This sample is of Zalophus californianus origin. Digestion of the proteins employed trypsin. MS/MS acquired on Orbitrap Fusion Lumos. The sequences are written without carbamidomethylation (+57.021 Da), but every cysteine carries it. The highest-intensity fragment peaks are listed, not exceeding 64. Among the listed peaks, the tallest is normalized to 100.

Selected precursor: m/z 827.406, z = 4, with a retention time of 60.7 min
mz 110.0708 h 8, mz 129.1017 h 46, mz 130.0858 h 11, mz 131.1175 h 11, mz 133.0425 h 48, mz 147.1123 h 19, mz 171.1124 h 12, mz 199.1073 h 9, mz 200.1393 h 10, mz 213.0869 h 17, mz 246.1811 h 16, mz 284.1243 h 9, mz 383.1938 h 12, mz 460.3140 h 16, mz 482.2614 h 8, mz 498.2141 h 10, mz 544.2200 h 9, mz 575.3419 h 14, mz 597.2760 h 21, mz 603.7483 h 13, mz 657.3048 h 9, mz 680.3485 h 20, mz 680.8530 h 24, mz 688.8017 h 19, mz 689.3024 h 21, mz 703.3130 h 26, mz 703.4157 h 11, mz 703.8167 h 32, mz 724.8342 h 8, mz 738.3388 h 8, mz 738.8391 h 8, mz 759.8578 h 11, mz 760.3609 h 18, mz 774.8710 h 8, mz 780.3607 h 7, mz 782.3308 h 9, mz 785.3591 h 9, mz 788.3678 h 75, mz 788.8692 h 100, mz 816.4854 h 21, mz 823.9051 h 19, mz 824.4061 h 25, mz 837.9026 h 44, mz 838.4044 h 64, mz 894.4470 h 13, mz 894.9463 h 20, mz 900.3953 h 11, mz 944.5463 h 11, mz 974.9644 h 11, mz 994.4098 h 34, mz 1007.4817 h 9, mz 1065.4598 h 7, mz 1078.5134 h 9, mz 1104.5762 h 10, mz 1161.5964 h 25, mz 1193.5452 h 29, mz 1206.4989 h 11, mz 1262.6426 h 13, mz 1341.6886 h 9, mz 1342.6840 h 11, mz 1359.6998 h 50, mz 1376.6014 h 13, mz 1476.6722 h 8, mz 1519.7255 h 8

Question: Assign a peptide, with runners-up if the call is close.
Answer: KAPDAGGCLHADPDLGVLCPTGCQLQDTLVK
Reliability: near certain, 99%

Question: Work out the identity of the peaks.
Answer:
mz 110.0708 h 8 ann immonium H, mz 129.1017 h 46 ann y1-18, mz 130.0858 h 11 ann y1-17, mz 131.1175 h 11 ann none, mz 133.0425 h 48 ann immonium C(cam), mz 147.1123 h 19 ann y1, mz 171.1124 h 12 ann int LG, mz 199.1073 h 9 ann int PT, mz 200.1393 h 10 ann b2, mz 213.0869 h 17 ann int PD, mz 246.1811 h 16 ann y2, mz 284.1243 h 9 ann int APD, mz 383.1938 h 12 ann int PDLG, mz 460.3140 h 16 ann y4, mz 482.2614 h 8 ann int PDLGV, mz 498.2141 h 10 ann none, mz 544.2200 h 9 ann int PTGCQ, mz 575.3419 h 14 ann y5, mz 597.2760 h 21 ann b12^2, mz 603.7483 h 13 ann none, mz 657.3048 h 9 ann int PTGCQL, mz 680.3485 h 20 ann y12^2, mz 680.8530 h 24 ann y12^2 13C, mz 688.8017 h 19 ann none, mz 689.3024 h 21 ann none, mz 703.3130 h 26 ann b14^2, mz 703.4157 h 11 ann none, mz 703.8167 h 32 ann b14^2 13C, mz 724.8342 h 8 ann none, mz 738.3388 h 8 ann none, mz 738.8391 h 8 ann none, mz 759.8578 h 11 ann b15^2, mz 760.3609 h 18 ann y13^2, mz 774.8710 h 8 ann none, mz 780.3607 h 7 ann none, mz 782.3308 h 9 ann none, mz 785.3591 h 9 ann none, mz 788.3678 h 75 ann b16^2, mz 788.8692 h 100 ann b16^2 13C, mz 816.4854 h 21 ann y7, mz 823.9051 h 19 ann none, mz 824.4061 h 25 ann none, mz 837.9026 h 44 ann b17^2, mz 838.4044 h 64 ann b17^2 13C, mz 894.4470 h 13 ann b18^2, mz 894.9463 h 20 ann y16^2, mz 900.3953 h 11 ann none, mz 944.5463 h 11 ann y8, mz 974.9644 h 11 ann none, mz 994.4098 h 34 ann none, mz 1007.4817 h 9 ann b10, mz 1065.4598 h 7 ann none, mz 1078.5134 h 9 ann b11, mz 1104.5762 h 10 ann y9, mz 1161.5964 h 25 ann y10, mz 1193.5452 h 29 ann b12, mz 1206.4989 h 11 ann none, mz 1262.6426 h 13 ann y11, mz 1341.6886 h 9 ann y12-18, mz 1342.6840 h 11 ann y12-17, mz 1359.6998 h 50 ann y12, mz 1376.6014 h 13 ann none, mz 1476.6722 h 8 ann none, mz 1519.7255 h 8 ann y13

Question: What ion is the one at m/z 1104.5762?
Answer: The ion y9 accounts for m/z 1104.5762: the last 9 residues (CQLQDTLVK), charge 1+.

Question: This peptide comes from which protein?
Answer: Fibrinogen beta chain (FGB, A0A6J2DE39), residues 81 to 111.